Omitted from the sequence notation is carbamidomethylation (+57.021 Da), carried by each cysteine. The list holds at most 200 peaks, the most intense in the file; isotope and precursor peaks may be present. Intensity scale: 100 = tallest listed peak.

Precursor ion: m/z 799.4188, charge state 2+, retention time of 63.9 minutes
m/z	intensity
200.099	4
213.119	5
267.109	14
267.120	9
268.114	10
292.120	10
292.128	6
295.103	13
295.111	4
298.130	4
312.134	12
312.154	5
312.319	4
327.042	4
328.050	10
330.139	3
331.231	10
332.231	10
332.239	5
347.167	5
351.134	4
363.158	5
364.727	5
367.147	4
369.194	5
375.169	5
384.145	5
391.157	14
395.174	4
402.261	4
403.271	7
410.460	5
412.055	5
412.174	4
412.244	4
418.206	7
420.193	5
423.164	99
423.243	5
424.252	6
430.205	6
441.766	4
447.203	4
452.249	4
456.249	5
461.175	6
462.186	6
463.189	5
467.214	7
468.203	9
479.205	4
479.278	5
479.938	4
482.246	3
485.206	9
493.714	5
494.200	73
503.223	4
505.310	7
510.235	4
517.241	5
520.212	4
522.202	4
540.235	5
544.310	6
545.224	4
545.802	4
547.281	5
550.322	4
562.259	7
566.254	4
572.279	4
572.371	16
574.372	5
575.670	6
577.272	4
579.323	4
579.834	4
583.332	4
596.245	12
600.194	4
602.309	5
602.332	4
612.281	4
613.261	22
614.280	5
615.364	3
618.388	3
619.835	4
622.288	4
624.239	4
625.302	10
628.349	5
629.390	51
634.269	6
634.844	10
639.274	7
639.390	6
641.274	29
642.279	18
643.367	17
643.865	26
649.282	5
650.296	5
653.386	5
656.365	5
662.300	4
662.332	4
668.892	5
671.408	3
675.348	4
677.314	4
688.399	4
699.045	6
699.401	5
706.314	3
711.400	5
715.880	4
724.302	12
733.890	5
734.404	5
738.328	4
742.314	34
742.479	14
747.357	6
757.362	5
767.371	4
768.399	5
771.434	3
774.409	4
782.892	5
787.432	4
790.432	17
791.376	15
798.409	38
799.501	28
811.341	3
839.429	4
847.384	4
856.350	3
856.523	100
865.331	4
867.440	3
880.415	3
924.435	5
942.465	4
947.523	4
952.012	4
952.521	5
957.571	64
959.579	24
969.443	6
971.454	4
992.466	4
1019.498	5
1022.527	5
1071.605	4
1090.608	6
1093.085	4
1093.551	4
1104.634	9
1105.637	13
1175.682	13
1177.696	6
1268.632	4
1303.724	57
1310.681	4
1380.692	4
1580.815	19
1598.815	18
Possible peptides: {"MYQAFTGGLGGIALAK": 0.99}
Molecular formula: C73H116N18O20S; Precursor mass error: -6.5 ppm; Explained intensity: 46%; Stretches of unproven order: G11-I12, A15-K16
Labelled peaks:
331.231,y3 +LAK
402.261,y4 +A
572.371,y6 +GI
629.390,y7 +G
742.479,y8 +L
856.523,y10 +GG
957.571,y11 +T
479.278,y11²⁺
1104.634,y12 +F
1175.682,y13 +A
1303.724,y14 +Q
733.890,y15²⁺ +Y
295.111,b2 +MY
423.164,b3 +Q
494.200,b4 +A
641.274,b5 +F
742.314,b6 +T
856.350,b8 +GG
969.443,b9 +L
1380.692,b14
544.310,y12-NH3²⁺
579.323,y13-H2O²⁺
579.834,y13-NH3²⁺
643.367,y14-H2O²⁺
643.865,y14-NH3²⁺
624.239,b5-NH3
724.302,b6-H2O
267.120,a2
395.174,a3
200.099,QA internal
292.128,YQ internal
347.167,QAF internal
642.279,b5 iso1

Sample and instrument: Protein cleavage by trypsin.